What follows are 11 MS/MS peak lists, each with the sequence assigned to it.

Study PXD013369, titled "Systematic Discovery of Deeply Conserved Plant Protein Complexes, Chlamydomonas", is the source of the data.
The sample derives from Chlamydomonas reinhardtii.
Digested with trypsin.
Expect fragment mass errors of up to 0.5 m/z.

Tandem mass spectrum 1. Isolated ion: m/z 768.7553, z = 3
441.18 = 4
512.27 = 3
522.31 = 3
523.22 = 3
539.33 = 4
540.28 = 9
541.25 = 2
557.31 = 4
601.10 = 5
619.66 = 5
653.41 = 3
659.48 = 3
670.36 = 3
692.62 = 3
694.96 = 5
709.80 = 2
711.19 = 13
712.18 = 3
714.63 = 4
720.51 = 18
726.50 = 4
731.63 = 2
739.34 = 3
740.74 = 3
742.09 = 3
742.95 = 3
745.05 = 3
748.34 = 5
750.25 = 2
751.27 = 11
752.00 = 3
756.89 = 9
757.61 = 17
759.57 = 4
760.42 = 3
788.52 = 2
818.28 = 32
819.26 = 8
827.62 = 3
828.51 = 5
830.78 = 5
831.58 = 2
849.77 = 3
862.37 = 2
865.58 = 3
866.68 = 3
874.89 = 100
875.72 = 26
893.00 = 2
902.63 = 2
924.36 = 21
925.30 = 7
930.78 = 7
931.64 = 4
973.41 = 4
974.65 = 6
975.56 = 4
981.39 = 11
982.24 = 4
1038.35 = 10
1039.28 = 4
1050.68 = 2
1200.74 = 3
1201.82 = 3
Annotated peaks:
874.89	y15++
818.28	y14++
924.36	y16++
711.19	y12++
981.39	b10 or y17++
1038.35	y18++
540.28	b6-NH3
557.31	b6
670.36	b7
659.48	y6
541.25	b6-NH3 M+1
788.52	y7
Likeliest peptide: AGTNNVLTLPIFFKEPTQVSK
Conf.: probable

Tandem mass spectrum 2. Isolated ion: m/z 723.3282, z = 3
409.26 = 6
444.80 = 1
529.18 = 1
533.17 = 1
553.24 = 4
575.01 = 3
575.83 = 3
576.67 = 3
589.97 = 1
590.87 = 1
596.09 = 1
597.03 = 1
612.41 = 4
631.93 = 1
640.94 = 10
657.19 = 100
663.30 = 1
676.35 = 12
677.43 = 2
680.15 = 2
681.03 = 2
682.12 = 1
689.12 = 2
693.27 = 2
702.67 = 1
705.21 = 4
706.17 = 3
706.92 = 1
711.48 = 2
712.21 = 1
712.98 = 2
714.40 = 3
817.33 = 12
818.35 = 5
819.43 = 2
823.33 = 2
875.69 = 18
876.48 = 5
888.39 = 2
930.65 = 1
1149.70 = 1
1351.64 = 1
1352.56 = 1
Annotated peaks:
817.33	y9
676.35	b15++
640.94	b14++
409.26	y9++
818.35	y9 M+1
576.67	b12++
888.39	y10
Likeliest peptide: QMEEYAAGGGASGAAPGSSSGGLR
Conf.: probable

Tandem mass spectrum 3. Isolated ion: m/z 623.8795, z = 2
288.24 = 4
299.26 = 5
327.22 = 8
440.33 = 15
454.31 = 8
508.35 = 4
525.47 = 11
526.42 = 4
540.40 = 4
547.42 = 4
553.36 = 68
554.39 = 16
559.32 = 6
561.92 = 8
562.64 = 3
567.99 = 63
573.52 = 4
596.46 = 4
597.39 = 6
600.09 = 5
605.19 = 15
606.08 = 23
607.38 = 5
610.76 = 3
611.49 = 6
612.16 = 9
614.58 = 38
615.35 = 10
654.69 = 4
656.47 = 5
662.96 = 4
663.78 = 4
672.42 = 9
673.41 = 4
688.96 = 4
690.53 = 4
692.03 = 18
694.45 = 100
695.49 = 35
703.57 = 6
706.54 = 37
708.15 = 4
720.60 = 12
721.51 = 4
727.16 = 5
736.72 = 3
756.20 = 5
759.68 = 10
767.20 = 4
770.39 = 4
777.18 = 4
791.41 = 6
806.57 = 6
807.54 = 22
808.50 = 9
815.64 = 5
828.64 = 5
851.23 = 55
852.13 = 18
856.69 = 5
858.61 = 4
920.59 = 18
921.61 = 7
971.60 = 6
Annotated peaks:
694.45	y6
553.36	b6
614.58	precursor-H2O++
695.49	y6 M+1
807.54	y7
920.59	y8
554.39	b6 M+1
440.33	b5
808.50	y7 M+1
327.22	b4
921.61	y8 M+1
597.39	y5
299.26	a4
288.24	y2
Likeliest peptide: AVGVILPPPDIR
Conf.: probable

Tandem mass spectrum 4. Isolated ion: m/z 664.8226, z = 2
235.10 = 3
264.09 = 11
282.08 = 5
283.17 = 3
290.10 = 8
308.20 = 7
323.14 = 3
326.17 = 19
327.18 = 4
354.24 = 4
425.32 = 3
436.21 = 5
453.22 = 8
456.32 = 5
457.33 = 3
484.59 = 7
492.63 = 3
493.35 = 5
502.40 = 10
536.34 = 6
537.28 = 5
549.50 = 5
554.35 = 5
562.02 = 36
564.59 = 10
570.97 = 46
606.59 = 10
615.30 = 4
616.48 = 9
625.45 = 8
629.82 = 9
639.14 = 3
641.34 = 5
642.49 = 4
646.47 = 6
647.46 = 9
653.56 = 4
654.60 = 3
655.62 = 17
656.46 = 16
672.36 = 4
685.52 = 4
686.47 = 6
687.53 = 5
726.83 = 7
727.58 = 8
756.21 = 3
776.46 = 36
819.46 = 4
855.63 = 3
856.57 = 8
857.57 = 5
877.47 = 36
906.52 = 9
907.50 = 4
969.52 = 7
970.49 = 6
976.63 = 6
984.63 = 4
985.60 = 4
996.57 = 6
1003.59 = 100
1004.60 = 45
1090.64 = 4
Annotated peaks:
1003.59	y9
570.97	y10++
1004.60	y9 M+1
562.02	y10-H2O++
326.17	b3
502.40	y9++
906.52	y8
308.20	b3-H2O
996.57	b10
672.36	y6
985.60	y9-H2O
907.50	y8 M+1
615.30	y5
819.46	y7
Likeliest peptide: STHPSFGGPQWK
Conf.: secure

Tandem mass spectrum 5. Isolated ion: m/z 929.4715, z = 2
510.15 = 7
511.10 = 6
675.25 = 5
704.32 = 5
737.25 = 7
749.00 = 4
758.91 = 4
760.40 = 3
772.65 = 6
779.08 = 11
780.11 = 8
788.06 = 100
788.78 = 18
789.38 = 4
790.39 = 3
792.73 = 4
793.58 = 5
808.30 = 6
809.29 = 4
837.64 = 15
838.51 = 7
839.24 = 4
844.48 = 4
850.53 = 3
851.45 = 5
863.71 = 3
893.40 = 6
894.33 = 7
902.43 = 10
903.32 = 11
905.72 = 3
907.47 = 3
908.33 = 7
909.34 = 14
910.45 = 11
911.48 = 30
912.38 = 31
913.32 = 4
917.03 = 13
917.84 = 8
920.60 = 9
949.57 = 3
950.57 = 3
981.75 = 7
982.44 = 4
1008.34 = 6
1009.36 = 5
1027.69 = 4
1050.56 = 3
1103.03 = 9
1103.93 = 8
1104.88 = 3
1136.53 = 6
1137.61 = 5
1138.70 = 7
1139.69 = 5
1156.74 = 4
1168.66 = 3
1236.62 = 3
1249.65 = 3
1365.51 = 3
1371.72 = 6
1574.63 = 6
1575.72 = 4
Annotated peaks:
788.06	y14++
837.64	y15++
909.34	y8
779.08	y14-H2O++
920.60	precursor-H2O++
737.25	y6
808.30	y7
1136.53	y10
1574.63	y14
1008.34	y9
704.32	b7-H2O
1137.61	y10 M+1
1575.72	y14 M+1
809.29	y7 M+1
850.53	b8
1249.65	y11
949.57	b9
1050.56	b10
Likeliest peptide: LAVPLDLQVTAC[Carbamidomethyl]DADTR
Conf.: secure

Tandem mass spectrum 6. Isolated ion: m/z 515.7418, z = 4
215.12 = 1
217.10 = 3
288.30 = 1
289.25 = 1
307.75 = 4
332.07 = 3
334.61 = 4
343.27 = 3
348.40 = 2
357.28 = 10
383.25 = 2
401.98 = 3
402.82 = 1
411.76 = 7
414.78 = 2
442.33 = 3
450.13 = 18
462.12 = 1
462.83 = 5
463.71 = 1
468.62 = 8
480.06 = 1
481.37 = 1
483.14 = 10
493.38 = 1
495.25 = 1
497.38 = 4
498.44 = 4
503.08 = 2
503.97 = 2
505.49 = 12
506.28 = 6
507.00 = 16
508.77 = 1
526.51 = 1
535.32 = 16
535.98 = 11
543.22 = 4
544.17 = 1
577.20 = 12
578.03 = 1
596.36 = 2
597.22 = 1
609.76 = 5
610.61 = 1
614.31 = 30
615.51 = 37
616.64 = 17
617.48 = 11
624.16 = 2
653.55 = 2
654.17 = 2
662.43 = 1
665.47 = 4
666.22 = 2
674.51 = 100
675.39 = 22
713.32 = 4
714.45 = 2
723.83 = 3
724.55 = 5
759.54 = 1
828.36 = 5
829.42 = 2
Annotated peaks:
674.51	y12++
615.51	y17+++
614.31	b6
450.13	y12+++
535.32	y10++
507.00	y9++
577.20	y16+++
357.28	y10+++ or b7++
483.14	y13+++
828.36	b8
713.32	b7
543.22	b5
723.83	y13++
442.33	y8++
332.07	b3
217.10	b2
343.27	y3-NH3
714.45	b7 M+1
829.42	b8 M+1
544.17	b5 M+1
Likeliest peptide: TDDPNAVDYGEFAHAPGRK
Conf.: secure

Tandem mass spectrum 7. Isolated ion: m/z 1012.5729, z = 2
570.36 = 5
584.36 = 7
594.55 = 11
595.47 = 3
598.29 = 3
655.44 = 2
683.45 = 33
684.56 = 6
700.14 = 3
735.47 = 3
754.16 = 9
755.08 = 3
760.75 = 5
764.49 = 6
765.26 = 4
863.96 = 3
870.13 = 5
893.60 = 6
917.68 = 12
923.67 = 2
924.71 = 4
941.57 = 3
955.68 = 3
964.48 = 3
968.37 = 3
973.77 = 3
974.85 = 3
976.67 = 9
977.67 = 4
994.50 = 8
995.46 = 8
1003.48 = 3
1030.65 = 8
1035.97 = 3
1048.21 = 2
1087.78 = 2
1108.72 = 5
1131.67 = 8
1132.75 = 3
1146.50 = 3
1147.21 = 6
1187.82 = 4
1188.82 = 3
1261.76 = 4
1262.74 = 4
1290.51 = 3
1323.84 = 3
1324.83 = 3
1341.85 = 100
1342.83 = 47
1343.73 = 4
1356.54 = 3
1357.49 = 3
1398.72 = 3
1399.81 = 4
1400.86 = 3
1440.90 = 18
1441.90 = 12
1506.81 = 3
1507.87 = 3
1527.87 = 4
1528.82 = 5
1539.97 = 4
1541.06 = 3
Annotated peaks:
1341.85	y13
1342.83	y13 M+1
683.45	b7
1440.90	y14
1441.90	y14 M+1
976.67	b10-H2O
1131.67	y11
994.50	b10
1030.65	y10
584.36	b6
684.56	b7 M+1
893.60	b9
1108.72	b12
1539.97	y15
955.68	y9-H2O
1323.84	y13-H2O
1541.06	y15 M+1
1132.75	y11 M+1
655.44	a7
Likeliest peptide: IKDGAVVPITGGEQLAQLSK
Conf.: probable

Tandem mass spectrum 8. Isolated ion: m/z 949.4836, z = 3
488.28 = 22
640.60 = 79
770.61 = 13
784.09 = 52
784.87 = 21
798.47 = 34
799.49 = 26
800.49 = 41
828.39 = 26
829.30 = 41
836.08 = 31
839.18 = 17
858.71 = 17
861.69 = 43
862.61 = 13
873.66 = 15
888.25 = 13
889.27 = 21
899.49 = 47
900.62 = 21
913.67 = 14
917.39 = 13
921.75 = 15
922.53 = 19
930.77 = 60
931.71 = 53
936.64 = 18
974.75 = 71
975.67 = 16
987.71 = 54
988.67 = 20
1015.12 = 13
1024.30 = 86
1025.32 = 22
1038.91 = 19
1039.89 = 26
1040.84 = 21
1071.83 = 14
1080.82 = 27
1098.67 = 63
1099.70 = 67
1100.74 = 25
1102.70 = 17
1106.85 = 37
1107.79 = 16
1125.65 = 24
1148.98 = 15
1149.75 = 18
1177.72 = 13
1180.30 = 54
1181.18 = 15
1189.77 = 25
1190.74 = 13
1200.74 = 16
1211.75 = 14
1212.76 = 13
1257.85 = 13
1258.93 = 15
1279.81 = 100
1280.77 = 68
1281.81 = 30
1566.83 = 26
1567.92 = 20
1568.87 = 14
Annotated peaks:
1024.30	y20++
974.75	y19++
930.77	b18++
1180.30	b23++
987.71	y9
899.49	b8
861.69	y17++
800.49	b7
829.30	b16++
1106.85	b22++
1080.82	y21++
1189.77	y11
1125.65	b10
488.28	y4
900.62	b8 M+1
988.67	y9 M+1
1102.70	y10
921.75	b18-H2O++
1190.74	y11 M+1
Likeliest peptide: FGVMDHIVPEPLGGAHSDPLAAFPMIK
Conf.: probable

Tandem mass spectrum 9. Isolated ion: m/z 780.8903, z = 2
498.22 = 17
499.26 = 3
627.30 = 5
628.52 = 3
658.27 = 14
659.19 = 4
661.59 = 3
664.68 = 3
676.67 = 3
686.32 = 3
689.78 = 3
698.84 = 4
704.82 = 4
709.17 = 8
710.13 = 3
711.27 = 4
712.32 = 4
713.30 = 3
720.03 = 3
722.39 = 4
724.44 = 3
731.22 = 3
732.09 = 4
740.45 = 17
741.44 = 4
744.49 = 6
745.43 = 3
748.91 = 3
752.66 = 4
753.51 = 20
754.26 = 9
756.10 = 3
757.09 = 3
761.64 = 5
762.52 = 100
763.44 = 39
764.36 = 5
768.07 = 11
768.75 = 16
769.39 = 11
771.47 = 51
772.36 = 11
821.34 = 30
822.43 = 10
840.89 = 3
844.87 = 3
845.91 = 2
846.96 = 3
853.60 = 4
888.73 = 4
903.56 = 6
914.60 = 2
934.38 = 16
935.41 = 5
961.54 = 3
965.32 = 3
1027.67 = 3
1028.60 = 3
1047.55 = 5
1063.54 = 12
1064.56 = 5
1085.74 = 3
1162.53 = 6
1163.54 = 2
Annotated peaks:
771.47	precursor-H2O++
821.34	y6
498.22	y4
740.45	b7
934.38	y7
658.27	y5
1063.54	b9
822.43	y6 M+1
903.56	b8
1162.53	y9
935.41	y7 M+1
1064.56	b9 M+1
1047.55	y8
627.30	b6
741.44	b7 M+1
659.19	y5 M+1
722.39	b7-H2O
499.26	y4 M+1
1163.54	y9 M+1
Likeliest peptide: VEGLDLIYC[Carbamidomethyl]PPER
Conf.: secure

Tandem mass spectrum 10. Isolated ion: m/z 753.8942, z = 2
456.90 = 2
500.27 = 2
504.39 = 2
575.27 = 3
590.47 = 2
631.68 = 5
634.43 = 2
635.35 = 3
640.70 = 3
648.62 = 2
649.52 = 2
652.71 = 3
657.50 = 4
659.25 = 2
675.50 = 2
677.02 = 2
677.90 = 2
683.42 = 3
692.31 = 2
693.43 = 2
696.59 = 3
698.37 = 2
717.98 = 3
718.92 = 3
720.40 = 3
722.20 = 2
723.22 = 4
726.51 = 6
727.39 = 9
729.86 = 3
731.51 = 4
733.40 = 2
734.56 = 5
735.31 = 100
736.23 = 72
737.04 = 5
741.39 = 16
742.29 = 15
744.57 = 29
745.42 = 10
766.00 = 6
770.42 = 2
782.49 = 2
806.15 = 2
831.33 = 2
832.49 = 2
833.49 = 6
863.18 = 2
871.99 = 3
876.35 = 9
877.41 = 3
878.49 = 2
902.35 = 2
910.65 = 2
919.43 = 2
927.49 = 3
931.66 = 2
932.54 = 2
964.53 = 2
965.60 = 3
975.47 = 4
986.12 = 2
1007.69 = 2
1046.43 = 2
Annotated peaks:
744.57	precursor-H2O++
876.35	y8
833.49	b8
877.41	y8 M+1
575.27	y5
1046.43	y10
Likeliest peptide: LLSFAVSDVADDVR
Conf.: probable

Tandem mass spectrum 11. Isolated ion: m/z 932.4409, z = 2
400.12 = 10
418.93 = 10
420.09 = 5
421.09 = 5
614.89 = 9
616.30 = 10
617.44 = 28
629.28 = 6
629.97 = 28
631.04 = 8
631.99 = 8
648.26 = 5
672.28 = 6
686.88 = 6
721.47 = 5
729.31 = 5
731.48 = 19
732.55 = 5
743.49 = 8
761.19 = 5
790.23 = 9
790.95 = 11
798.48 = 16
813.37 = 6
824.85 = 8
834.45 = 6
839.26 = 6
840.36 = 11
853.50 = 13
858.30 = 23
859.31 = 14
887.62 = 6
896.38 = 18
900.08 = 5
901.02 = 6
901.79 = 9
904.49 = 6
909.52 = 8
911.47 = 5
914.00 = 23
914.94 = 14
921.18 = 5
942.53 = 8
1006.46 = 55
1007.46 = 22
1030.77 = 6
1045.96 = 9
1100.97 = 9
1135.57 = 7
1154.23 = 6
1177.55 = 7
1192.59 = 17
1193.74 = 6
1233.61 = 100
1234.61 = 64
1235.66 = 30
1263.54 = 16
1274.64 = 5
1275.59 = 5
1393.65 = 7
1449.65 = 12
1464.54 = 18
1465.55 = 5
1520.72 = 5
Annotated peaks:
1006.46	y10
858.30	b10
1007.46	y10 M+1
1464.54	b16
1192.59	y12
1263.54	y13
859.31	b10 M+1
853.50	y18++
1449.65	y15
840.36	b10-H2O
400.12	y4
616.30	y6-H2O
909.52	y9
824.85	y17++
1393.65	b15
1135.57	y11
672.28	b8
1193.74	y12 M+1
721.47	y7
729.31	b9
1465.55	b16 M+1
1520.72	y16
Likeliest peptide: SAGQAGEAGEPSTSYAPVGK
Conf.: secure